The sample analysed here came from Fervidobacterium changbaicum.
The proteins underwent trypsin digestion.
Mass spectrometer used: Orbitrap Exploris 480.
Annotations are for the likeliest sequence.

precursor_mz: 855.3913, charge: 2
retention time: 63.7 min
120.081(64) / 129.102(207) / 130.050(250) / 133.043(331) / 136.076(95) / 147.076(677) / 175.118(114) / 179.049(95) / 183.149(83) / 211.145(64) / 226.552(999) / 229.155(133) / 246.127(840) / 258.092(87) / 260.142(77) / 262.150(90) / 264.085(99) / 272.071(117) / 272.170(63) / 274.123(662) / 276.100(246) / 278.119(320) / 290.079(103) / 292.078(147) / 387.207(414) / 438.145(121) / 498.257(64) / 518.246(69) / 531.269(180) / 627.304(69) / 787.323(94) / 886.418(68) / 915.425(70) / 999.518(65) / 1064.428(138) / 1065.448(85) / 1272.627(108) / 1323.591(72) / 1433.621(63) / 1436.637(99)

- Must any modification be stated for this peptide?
  Yes, as follows: carbamidomethylation on C1 and carbamidomethylation on C12.

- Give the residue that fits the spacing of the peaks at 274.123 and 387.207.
  The residue mass of leucine or isoleucine (L/I) is 113.084, which matches the gap of 113.084.

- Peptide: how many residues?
  It has 14 residues.

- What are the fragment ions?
  130.05: y1-NH3, 133.04: a1, 147.08: y1, 246.13: a2, 260.14: internal MK, 264.09: internal C[Carbamidomethyl]M-CO, 272.07: internal EC[Carbamidomethyl]-H2O, 274.12: b2, 278.12: y2, 290.08: internal EC[Carbamidomethyl], 292.08: internal C[Carbamidomethyl]M, 387.21: b3, 438.15: y3, 498.26: internal PGETI, 518.25: b4, 1064.43: y9, 1272.63: b11, 1323.59: y11, 1436.64: y12

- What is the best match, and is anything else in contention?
  1) C[Carbamidomethyl]IIMKPGETIEC[Carbamidomethyl]MQ (prob. 0.99)

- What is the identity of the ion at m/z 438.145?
  The ion at m/z 438.145 is y3, corresponding to the last 3 residues (CMQ), charge 1+.